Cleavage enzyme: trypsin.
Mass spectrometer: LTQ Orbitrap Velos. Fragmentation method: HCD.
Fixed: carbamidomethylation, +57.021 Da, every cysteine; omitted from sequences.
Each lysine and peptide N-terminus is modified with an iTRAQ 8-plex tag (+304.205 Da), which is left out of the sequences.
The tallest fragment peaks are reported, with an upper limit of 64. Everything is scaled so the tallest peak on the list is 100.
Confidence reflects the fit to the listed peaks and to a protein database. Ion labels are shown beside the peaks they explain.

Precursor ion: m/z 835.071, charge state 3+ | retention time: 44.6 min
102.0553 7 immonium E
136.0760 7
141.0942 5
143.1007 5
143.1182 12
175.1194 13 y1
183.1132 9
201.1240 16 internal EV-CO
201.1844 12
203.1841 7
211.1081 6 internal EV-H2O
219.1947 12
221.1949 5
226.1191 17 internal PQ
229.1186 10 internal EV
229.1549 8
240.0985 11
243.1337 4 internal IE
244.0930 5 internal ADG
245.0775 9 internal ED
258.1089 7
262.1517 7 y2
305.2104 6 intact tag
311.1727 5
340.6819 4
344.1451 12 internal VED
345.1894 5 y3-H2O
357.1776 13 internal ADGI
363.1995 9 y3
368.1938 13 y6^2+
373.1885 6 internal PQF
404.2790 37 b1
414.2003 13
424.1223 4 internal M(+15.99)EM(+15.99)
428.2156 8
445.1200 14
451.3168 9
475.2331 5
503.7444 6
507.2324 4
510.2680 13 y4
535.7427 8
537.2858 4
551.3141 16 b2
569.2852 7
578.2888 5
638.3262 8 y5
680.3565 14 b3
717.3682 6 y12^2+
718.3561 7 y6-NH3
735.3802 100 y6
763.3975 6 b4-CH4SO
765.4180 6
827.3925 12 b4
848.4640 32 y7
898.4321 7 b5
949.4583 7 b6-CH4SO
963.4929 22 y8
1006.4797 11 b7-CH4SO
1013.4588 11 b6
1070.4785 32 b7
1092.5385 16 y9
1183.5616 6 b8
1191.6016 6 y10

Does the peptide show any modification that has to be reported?
Yes, it is modified: oxidation on M2 and oxidation on M4.

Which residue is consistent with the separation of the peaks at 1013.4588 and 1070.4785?
Between the peaks lies a gap of 57.0197, matching glycine (G), for which the residue mass is 57.0215.

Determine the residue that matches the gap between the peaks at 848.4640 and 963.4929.
The gap is 115.0289, which matches aspartate (D), residue mass 115.0269.

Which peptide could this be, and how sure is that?
VM(+15.99)EM(+15.99)ADGIEVEDLPQFTSR (prob. 99%)

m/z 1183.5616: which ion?
The ion at m/z 1183.5616 is b8, corresponding to the first 8 residues (VMEMADGI), charge 1+.

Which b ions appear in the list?
b1, b2, b3, b4, b5, b6, b7 and b8.

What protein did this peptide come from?
CDKN2AIP N-terminal-like protein (Cdkn2aipnl, Q5RK03, Rattus norvegicus), residues 89 to 107.